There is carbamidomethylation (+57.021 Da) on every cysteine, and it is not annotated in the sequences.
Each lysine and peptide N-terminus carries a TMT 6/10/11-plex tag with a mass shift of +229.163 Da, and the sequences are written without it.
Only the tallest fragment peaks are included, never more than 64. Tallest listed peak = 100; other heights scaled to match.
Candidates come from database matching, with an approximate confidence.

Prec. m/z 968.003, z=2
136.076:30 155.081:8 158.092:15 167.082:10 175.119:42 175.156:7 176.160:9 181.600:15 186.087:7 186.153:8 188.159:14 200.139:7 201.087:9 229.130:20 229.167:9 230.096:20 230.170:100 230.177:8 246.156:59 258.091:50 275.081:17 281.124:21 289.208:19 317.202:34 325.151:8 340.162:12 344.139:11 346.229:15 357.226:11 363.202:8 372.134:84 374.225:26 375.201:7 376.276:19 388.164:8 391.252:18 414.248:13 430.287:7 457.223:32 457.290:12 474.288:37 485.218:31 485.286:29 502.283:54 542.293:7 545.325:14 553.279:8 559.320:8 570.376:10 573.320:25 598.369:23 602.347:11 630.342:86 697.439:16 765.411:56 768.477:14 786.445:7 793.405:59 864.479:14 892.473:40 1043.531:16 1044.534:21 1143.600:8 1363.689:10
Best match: SGQAGYVPCNILAEAR
ID confidence: confident
Other possibilities: none
Modified residues: only the fixed ones | Calculated mass: 1933.9883 Da | Intensity explained: 72% | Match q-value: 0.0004 | Measured neutral mass: 1933.991 Da
Ion assignments: 175.119 y1, 246.156 y2, 375.201 y3, 559.320 y5, 786.445 y7, 1043.531 y9, 317.202 b1, 374.225 b2, 502.283 b3, 573.320 b4, 630.342 b5, 793.405 b6, 892.473 b7, 158.092 y1-NH3, 229.130 y2-NH3, 542.293 y5-NH3, 289.208 a1, 346.229 a2, 474.288 a3, 545.325 a4, 602.347 a5, 765.411 a6, 864.479 a7, 186.087 internal GQ, 201.087 internal AE, 230.096 internal PC-CO, 258.091 internal PC, 275.081 internal CN, 372.134 internal PCN, 388.164 internal CNI, 485.218 internal PCNI, 136.076 Imm-Y, 230.170 tag ion

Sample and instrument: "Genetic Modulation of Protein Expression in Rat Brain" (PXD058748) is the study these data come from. The origin of the sample is Rattus norvegicus. Sample conditions: material: whole brain. The digest was prepared with trypsin. Acquisition: HCD on Orbitrap Fusion.